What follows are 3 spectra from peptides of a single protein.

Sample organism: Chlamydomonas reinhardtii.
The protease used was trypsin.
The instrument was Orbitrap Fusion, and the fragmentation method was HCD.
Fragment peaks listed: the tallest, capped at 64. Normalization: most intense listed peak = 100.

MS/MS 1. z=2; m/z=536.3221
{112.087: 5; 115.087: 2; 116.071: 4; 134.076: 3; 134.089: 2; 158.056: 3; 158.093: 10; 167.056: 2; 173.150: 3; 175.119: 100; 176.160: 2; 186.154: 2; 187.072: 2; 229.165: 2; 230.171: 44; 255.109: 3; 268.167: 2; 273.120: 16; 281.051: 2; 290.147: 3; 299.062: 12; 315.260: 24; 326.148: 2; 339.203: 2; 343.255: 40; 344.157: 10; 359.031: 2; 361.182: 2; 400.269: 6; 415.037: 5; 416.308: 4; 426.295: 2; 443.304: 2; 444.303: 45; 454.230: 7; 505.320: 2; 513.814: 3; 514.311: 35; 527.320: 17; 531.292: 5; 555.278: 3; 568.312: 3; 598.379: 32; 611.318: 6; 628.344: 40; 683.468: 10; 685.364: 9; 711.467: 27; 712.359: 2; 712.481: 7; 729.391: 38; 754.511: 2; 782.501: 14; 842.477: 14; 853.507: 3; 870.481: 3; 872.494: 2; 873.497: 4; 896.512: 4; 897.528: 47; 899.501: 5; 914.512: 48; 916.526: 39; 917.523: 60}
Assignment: [TMT6plex]-ITPGLADR (0.99)
Peak labels: 112.09 (Imm-R-NH3), 158.09 (y1-NH3), 175.12 (y1), 187.07 (int. AD), 230.17 (cleaved tag), 268.17 (int. PGL), 273.12 (y2-NH3), 290.15 (y2), 315.26 (a1), 339.20 (int. PGLA), 343.26 (b1), 344.16 (y3-NH3), 361.18 (y3), 416.31 (a2), 426.30 (b2-H2O), 444.30 (b2), 454.23 (int. PGLAD), 527.32 (p-H2O 2+), 531.29 (y5), 598.38 (b4), 611.32 (y6-NH3), 628.34 (y6), 683.47 (a5), 711.47 (b5), 712.36 (y7-NH3), 729.39 (y7), 782.50 (b6), 897.53 (b7)

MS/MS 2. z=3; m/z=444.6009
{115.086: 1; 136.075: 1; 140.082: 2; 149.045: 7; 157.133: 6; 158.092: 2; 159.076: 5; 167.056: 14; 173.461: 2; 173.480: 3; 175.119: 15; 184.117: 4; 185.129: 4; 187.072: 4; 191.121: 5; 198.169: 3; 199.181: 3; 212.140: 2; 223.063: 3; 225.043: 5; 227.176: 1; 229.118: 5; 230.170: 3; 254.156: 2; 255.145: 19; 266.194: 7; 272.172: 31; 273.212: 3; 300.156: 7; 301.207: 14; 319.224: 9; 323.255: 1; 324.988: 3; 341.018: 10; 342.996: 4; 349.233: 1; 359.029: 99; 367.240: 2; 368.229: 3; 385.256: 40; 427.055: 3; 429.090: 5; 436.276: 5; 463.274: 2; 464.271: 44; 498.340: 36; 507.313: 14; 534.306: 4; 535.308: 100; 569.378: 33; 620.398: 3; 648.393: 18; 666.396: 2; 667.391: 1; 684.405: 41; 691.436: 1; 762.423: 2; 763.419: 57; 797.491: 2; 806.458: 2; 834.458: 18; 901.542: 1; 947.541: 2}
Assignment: [TMT6plex]-AYALDALLPR (0.99)
Peak labels: 136.08 (Imm-Y), 157.13 (int. AL-CO), 158.09 (y1-NH3), 159.08 (int. DA-CO), 175.12 (y1), 185.13 (int. AL), 187.07 (int. DA), 199.18 (int. LL-CO), 227.18 (int. LL), 229.12 (int. LD), 230.17 (cleaved tag), 255.15 (y2-NH3), 272.17 (y2), 273.21 (a1), 300.16 (int. ALD), 301.21 (b1), 368.23 (y3-NH3), 385.26 (y3), 436.28 (a2), 464.27 (b2), 498.34 (y4), 507.31 (a3), 535.31 (b3), 569.38 (y5), 620.40 (a4), 648.39 (b4), 666.40 (y6-H2O), 684.41 (y6), 763.42 (b5), 797.49 (y7), 806.46 (a6), 834.46 (b6), 947.54 (b7)

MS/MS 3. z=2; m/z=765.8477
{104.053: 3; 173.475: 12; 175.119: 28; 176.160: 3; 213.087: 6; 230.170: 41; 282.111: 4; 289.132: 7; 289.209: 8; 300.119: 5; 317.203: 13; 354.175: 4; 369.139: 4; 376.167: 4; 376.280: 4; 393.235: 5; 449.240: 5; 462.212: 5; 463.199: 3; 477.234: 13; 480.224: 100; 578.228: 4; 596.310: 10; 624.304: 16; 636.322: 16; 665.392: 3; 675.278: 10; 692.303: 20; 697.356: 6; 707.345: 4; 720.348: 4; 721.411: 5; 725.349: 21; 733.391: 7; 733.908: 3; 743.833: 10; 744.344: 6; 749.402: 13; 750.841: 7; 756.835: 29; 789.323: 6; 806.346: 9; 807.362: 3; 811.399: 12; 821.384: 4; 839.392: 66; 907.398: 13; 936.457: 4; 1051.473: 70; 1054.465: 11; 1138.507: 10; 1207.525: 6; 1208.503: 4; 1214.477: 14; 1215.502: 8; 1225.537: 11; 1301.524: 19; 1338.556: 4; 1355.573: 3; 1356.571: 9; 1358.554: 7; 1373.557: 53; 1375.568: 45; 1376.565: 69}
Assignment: [TMT6plex]-SC[Carbamidomethyl]FTNPDSSMR (0.99)
Peak labels: 104.05 (Imm-M), 175.12 (y1), 213.09 (int. PD), 230.17 (cleaved tag), 282.11 (int. PDS-H2O), 289.13 (y2-NH3), 289.21 (a1), 300.12 (int. PDS), 317.20 (b1), 376.17 (y3-NH3), 449.24 (a2), 462.21 (y4-H2O), 463.20 (y4-NH3), 477.23 (b2), 480.22 (y4), 578.23 (y5-NH3), 596.31 (a3), 624.30 (b3), 675.28 (y6-NH3), 692.30 (y6), 697.36 (a4), 707.35 (b4-H2O), 725.35 (b4), 756.84 (p-H2O 2+), 789.32 (y7-NH3), 806.35 (y7), 811.40 (a5), 821.38 (b5-H2O), 839.39 (b5), 907.40 (y8), 1051.47 (b7), 1054.47 (y9), 1138.51 (b8), 1207.53 (b9-H2O), 1208.50 (b9-NH3), 1225.54 (b9), 1338.56 (b10-H2O), 1356.57 (b10)

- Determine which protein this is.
  Uncharacterized protein (CHLRE_02g144005v5, A0A2K3E3X9).

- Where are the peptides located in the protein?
  SCFTNPDSSMR (272-282), ITPGLADR (283-290), AYALDALLPR (313-322).

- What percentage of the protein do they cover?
  Coverage by residue: 29 of 333 (9%).